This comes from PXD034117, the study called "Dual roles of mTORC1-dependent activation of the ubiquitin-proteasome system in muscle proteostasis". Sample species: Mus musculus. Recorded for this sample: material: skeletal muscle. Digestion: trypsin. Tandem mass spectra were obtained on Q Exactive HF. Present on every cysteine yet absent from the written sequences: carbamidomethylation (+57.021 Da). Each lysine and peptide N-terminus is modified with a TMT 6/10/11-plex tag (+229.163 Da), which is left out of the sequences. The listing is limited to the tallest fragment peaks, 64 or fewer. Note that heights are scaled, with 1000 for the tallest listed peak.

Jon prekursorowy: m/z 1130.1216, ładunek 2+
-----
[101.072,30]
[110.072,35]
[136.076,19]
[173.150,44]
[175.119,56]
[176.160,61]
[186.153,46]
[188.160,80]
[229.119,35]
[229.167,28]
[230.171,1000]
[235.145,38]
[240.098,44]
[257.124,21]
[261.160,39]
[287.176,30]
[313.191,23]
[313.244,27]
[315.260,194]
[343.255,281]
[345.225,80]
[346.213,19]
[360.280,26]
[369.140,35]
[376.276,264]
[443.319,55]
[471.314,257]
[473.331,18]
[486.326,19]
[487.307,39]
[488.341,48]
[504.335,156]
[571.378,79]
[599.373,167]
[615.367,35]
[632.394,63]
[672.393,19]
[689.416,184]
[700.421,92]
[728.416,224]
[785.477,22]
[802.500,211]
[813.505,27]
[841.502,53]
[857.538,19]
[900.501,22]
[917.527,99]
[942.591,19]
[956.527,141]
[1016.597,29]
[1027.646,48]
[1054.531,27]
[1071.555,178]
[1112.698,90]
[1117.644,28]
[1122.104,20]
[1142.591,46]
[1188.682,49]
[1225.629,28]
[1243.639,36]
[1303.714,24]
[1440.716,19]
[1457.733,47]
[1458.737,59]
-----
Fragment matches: 101.07 is Q immonium, 229.12 is internal LD, 230.17 is whole tag, 257.12 is internal QQ, 315.26 is a1+, 343.26 is b1+, 376.28 is y1+, 443.32 is a2+, 471.31 is b2+, 486.33 is y2-H2O+, 487.31 is y2-NH3+, 504.34 is y2+, 571.38 is a3+, 599.37 is b3+, 615.37 is y3-NH3+, 632.39 is y3+, 672.39 is y4-NH3+, 689.42 is y4+, 700.42 is a4+, 728.42 is b4+, 785.48 is y5-NH3+, 802.50 is y5+, 813.51 is a5+, 841.50 is b5+, 900.50 is y6-NH3+, 917.53 is y6+, 956.53 is b6+, 1016.60 is y7+, 1054.53 is b7-NH3+, 1071.56 is b7+, 1117.64 is y8+, 1142.59 is b8+, 1188.68 is y9+, 1225.63 is b9-H2O+, 1243.64 is b9+, 1303.71 is y10+, 1440.72 is b11-NH3+, 1457.73 is b11+, 1458.74 is b11+ M+1
Best hit: LQQELDDATVDLGQQK, probability 99%
Molecular formula: C91[13C]8H165N23[15N]2O34
Precursor error: +5.6 ppm
Cleavages seen: 15 of 15
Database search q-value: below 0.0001
From protein: Myosin-14 (Myh14, Q6URW6)
Taxon: Mus musculus
Measured neutral mass: 2258.229 Da